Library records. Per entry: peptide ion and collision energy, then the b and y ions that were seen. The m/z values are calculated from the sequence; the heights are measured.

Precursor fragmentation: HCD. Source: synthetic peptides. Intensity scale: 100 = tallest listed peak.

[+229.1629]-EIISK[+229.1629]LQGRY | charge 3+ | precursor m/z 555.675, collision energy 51
  [182.081,4] (y1)
  [338.182,3] (y2)
  [359.213,100] (b1)
  [395.204,6] (y3)
  [472.297,71] (b2)
  [515.339,23] (b5^2)
  [523.262,8] (y4)
  [585.381,34] (b3)
  [636.346,7] (y5)
  [664.421,3] (b8^2)
  [672.413,20] (b4)
  [1080.636,3] (y7)
  [1193.720,4] (y8)

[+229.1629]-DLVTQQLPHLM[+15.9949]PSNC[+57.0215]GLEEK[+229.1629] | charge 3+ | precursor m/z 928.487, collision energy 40
  [345.197,57] (b1)
  [376.276,53] (y1)
  [458.281,71] (b2)
  [505.318,30] (y2)
  [557.350,100] (b3)
  [631.359,12] (b9^2)
  [634.361,24] (y3)
  [658.397,48] (b4)
  [747.445,8] (y4)
  [786.456,60] (b5)
  [804.466,31] (y5)
  [914.514,99] (b6)
  [964.497,11] (y6)
  [1027.599,50] (b7)
  [1063.532,2] (y16^2)
  [1078.540,9] (y7)
  [1165.572,9] (y8)
  [1262.625,28] (y9)

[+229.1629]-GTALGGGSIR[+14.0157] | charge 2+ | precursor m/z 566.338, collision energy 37
  [189.135,100] (y1)
  [287.192,17] (b1)
  [302.219,6] (y2)
  [388.239,15] (b2)
  [389.251,6] (y3)
  [459.276,25] (b3)
  [503.294,6] (y5)
  [560.315,23] (y6)
  [572.361,22] (b4)
  [629.382,9] (b5)
  [673.399,9] (y7)
  [686.403,9] (b6)
  [743.425,16] (b7)
  [744.436,18] (y8)
  [830.457,49] (b8)
  [845.484,8] (y9)
  [943.541,10] (b9)

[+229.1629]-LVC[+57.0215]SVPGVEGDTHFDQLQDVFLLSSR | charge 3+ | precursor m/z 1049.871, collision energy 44
  [175.119,26] (y1)
  [262.151,8] (y2)
  [343.254,74] (b1)
  [349.183,13] (y3)
  [442.323,51] (b2)
  [462.267,13] (y4)
  [575.351,12] (y5)
  [602.353,59] (b3)
  [689.385,100] (b4)
  [722.420,13] (y6)
  [788.454,59] (b5)
  [790.901,2] (b13^2)
  [821.488,43] (y7)
  [936.515,8] (y8)
  [942.528,15] (b7)
  [1041.596,5] (b8)
  [1064.573,12] (y9)
  [1170.639,3] (b9)
  [1177.658,7] (y10)
  [1305.716,11] (y11)
  [1342.687,6] (b11)
  [1420.743,8] (y12)
  [1443.735,2] (b12)
  [1567.812,8] (y13)